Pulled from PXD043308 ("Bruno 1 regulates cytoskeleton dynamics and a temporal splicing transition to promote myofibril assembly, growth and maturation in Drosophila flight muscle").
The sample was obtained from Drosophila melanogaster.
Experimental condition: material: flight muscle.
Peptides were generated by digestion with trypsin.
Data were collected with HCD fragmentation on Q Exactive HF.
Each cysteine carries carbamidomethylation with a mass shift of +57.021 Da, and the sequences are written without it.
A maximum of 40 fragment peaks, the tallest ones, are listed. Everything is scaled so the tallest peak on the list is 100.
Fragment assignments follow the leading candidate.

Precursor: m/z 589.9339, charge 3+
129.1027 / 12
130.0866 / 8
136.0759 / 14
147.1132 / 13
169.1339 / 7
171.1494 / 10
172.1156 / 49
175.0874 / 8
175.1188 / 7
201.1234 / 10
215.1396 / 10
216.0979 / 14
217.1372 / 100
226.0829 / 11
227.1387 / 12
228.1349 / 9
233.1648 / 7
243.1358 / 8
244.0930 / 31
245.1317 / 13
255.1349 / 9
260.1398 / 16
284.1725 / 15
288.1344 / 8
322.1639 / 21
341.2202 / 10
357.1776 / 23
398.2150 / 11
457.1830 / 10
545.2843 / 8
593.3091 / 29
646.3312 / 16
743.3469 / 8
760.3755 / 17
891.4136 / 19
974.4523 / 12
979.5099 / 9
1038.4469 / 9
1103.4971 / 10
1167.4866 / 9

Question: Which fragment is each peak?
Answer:
147.11 y1 +K
284.17 y2 +H
398.22 y3 +N
545.28 y4 +F
646.33 y5 +T
760.38 y6 +N
891.41 y7 +M
1038.45 y8 +M[Oxidation]
1167.49 y9 +E
245.13 b2 +ML
129.10 y1-H2O
130.09 y1-NH3
743.35 y6-NH3
974.45 y8-CH4SO
1103.50 y9-CH4SO
217.14 a2
357.18 internal-LNE

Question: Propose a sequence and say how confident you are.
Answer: MLNELEM[Oxidation]MNTFNHK
Estimated confidence: fairly confident